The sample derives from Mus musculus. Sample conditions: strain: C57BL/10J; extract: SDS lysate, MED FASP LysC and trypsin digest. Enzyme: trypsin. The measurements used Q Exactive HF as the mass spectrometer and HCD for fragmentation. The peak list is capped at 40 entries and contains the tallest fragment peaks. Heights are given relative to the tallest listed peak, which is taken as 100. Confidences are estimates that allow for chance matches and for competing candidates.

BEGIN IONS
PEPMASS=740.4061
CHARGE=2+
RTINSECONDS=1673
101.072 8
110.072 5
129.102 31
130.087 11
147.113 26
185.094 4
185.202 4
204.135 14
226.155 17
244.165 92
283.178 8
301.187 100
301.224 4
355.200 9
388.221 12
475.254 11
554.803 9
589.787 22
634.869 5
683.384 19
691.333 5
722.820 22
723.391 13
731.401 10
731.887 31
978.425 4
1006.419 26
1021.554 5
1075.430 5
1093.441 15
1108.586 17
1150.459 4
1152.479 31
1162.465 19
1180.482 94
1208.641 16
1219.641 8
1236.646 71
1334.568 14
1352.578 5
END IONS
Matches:
- NPQNIRVQASQPK: high, 99%
PTMs: none
Monoisotopic mass: 1478.7954 Da
Backbone bonds with an ion: 6 of 12
Protein: Neural cell adhesion molecule L1-like protein (Chl1, P70232)
Residues: 714-726
Protein's organism: Mus musculus
Measured neutral mass: 1478.798 Da
Residues whose order the peaks leave open: P2-R6, V7-A9
Ion assignments: 147.113 -> y1, 244.165 -> y2, 683.384 -> y12++, 723.391 -> b6, 1021.554 -> b9, 1108.586 -> b10, 554.803 -> b10++, 1236.646 -> b11, 129.102 -> y1-H2O, 130.087 -> y1-NH3, 226.155 -> y2-H2O, 355.200 -> y3-NH3, 731.401 -> precursor-H2O++, 731.887 -> precursor-NH3++, 101.072 -> immonium Q